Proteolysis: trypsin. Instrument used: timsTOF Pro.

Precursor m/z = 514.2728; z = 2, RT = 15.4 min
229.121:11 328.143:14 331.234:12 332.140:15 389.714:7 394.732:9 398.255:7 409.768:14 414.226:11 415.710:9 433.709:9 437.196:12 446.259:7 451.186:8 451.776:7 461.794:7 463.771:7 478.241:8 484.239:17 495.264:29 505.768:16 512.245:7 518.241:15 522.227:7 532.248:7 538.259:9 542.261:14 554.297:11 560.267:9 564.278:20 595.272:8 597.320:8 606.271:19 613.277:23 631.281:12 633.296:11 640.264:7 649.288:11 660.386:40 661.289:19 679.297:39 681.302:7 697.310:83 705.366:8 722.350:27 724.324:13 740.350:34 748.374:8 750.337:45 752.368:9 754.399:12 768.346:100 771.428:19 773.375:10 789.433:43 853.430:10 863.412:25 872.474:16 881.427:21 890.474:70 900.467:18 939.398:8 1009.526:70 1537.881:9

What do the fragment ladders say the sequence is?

Neutral mass 1026.531 Da (precursor m/z 514.2728, 2+).

We read the y series from the C-terminus, starting from water plus a proton (19.018):
y ion 331.234: +312.216 = maybe R + R
y ion 446.259: +115.025 = D
y ion 660.386: +214.127 = possibly L/I + T (order not shown)
y ion 789.433: +129.047 = E
y ion 890.474: +101.041 = T
Step from the last y ion to MH+: 137.06 = H

b series read N-terminus first; origin at a proton (1.007):
b ion 697.310: +696.303 = a stretch that the mass alone does not identify
b ion 768.346: +71.036 = A
b ion 881.427: +113.081 = L/I
What is left from the last b ion to MH+ less water: 128.10 = K

From these steps alone: HTE[214.127 Da]DALK. Mass does not tell L from I, so L stands for either.

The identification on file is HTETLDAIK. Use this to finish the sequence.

TL weighs 214.132, for the gap of 214.127.
Whole peptide: calculated 1026.535 Da, measured 1026.531.

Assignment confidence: very high, 99%
Marked peaks: 331.234 -> y3+; 332.140 -> int TET; 446.259 -> y4+; 451.186 -> b4-H2O+; 564.278 -> b5-H2O+; 660.386 -> y6+; 679.297 -> b6-H2O+; 697.310 -> b6+; 740.350 -> a7+; 750.337 -> b7-H2O+; 768.346 -> b7+; 771.428 -> y7-H2O+; 789.433 -> y7+; 853.430 -> a8+; 863.412 -> b8-H2O+; 872.474 -> y8-H2O+; 881.427 -> b8+; 890.474 -> y8+